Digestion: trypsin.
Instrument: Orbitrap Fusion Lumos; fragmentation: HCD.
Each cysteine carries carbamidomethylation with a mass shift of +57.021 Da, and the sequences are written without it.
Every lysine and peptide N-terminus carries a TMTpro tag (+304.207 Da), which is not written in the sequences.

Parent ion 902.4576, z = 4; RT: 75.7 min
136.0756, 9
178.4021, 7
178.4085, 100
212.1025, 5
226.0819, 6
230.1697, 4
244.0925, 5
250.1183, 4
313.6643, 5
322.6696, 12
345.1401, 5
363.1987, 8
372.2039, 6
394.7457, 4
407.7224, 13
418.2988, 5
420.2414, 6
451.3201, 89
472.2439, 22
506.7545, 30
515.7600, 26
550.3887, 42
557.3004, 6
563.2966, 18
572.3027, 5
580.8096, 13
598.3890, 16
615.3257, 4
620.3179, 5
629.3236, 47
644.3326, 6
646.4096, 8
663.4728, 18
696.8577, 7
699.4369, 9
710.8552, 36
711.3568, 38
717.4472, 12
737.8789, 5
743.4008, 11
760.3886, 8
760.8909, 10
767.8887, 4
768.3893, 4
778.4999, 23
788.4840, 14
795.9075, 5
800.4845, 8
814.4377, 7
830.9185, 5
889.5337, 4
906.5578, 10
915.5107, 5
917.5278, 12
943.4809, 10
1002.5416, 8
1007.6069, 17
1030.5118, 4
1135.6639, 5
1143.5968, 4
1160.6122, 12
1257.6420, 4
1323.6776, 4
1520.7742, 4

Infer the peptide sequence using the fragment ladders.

The uncharged mass of the precursor at m/z 902.4576 (4+) is 3605.801 Da.

Stepping through the y ions from the C-terminus, beginning from water plus a proton (19.018):
y1 451.3201: +432.3023 = K(+304.21)
y2 550.3887: +99.0686 = V
y3 663.4728: +113.0841 = L/I
y4 778.4999: +115.0271 = D
y5 906.5578: +128.0579 = Q
y6 1007.6069: +101.0491 = T
y7 1135.6639: +128.0570 = Q
MH+ minus the last y ion: 2471.14 = a stretch of undetermined residues

The b ladder begins at 1.007 (a proton) and is read from the N-terminus:
b1 420.2414: +419.2341 = D with the terminal +304.21
b2 557.3004: +137.0590 = H
b3 644.3326: +87.0322 = S
b4 743.4008: +99.0682 = V
b5 814.4377: +71.0369 = A
b6 943.4809: +129.0432 = E
b7 1030.5118: +87.0309 = S
b8 1143.5968: +113.0850 = L/I
b9 1257.6420: +114.0452 = N

Given the precursor mass, the b ion at 1257.6420 and the y ion at 1135.6639 break bonds that are 1214.51 apart: a stretch of undetermined residues

The steps fix DHSVAESLN<1214.51>QTQDLVK, where a mass stands for residues that they leave open. I and L are not distinguished.

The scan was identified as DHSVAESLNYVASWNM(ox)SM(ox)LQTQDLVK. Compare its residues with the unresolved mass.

- YVASWNM(ox)SM(ox)L: calculated 1214.510, observed 1214.51
Calculated mass 3605.799 Da; observed 3605.801 Da.

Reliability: near certain, 99%
Peak labels: y1 451.3201 | y2 550.3887 | y3 663.4728 | y4 778.4999 | y5 906.5578 | y6 1007.6069 | y7 1135.6639 | b1 420.2414 | b2 557.3004 | b3 644.3326 | b3²⁺ 322.6696 | b4 743.4008 | b4²⁺ 372.2039 | b5 814.4377 | b5²⁺ 407.7224 | b6 943.4809 | b6²⁺ 472.2439 | b7 1030.5118 | b7²⁺ 515.7600 | b8 1143.5968 | b8²⁺ 572.3027 | b9 1257.6420 | b9²⁺ 629.3236 | b10²⁺ 710.8552 | b11²⁺ 760.3886 | b12²⁺ 795.9075 | y5-NH3 889.5337 | b3-H2O²⁺ 313.6643 | b4-H2O²⁺ 363.1987 | b7-H2O²⁺ 506.7545 | b8-H2O²⁺ 563.2966 | b9-H2O²⁺ 620.3179 | b13-NH3²⁺ 830.9185 | int. QD 244.0925 | int. TQD 345.1401 | Imm-Y 136.0756 | b10²⁺+i 711.3568 | b11²⁺+i 760.8909